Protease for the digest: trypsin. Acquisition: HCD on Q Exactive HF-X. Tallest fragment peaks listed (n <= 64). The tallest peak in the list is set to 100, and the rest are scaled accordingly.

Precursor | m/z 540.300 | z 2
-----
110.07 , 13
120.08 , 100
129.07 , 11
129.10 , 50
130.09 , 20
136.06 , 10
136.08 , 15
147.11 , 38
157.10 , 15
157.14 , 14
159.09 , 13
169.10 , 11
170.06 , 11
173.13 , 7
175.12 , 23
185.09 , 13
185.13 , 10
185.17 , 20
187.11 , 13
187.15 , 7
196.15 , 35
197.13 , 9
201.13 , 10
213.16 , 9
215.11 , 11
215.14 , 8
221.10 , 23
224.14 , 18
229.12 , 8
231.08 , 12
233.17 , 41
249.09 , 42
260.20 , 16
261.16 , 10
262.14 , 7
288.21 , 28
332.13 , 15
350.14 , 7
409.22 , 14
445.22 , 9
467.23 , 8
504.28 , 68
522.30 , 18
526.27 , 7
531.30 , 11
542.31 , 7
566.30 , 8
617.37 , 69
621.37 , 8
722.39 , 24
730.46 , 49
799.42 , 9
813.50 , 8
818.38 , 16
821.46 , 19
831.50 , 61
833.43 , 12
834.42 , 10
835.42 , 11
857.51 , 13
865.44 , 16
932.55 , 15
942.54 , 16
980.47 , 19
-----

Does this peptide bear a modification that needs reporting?
Affirmative: oxidation on M1.

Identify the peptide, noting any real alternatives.
M[+15.9949]TTLISELR
Posterior probability: 99%

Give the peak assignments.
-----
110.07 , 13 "?"
120.08 , 100 "?"
129.07 , 11 "?"
129.10 , 50 "?"
130.09 , 20 "?"
136.06 , 10 "?"
136.08 , 15 "?"
147.11 , 38 "?"
157.10 , 15 "?"
157.14 , 14 "?"
159.09 , 13 "?"
169.10 , 11 "?"
170.06 , 11 "?"
173.13 , 7 "?"
175.12 , 23 "y1+"
185.09 , 13 "b2-CH4SO+"
185.13 , 10 "?"
185.17 , 20 "?"
187.11 , 13 "?"
187.15 , 7 "?"
196.15 , 35 "?"
197.13 , 9 "?"
201.13 , 10 "?"
213.16 , 9 "?"
215.11 , 11 "?"
215.14 , 8 "?"
221.10 , 23 "a2+"
224.14 , 18 "?"
229.12 , 8 "?"
231.08 , 12 "b2-H2O+"
233.17 , 41 "?"
249.09 , 42 "b2+"
260.20 , 16 "?"
261.16 , 10 "?"
262.14 , 7 "?"
288.21 , 28 "y2+"
332.13 , 15 "b3-H2O+"
350.14 , 7 "b3+"
409.22 , 14 "?"
445.22 , 9 "b4-H2O+"
467.23 , 8 "?"
504.28 , 68 "y4+"
522.30 , 18 "?"
526.27 , 7 "?"
531.30 , 11 "precursor-H2O++"
542.31 , 7 "?"
566.30 , 8 "?"
617.37 , 69 "y5+"
621.37 , 8 "?"
722.39 , 24 "?"
730.46 , 49 "y6+"
799.42 , 9 "?"
813.50 , 8 "y7-H2O+"
818.38 , 16 "?"
821.46 , 19 "?"
831.50 , 61 "y7+"
833.43 , 12 "?"
834.42 , 10 "?"
835.42 , 11 "?"
857.51 , 13 "?"
865.44 , 16 "?"
932.55 , 15 "y8+"
942.54 , 16 "?"
980.47 , 19 "?"
-----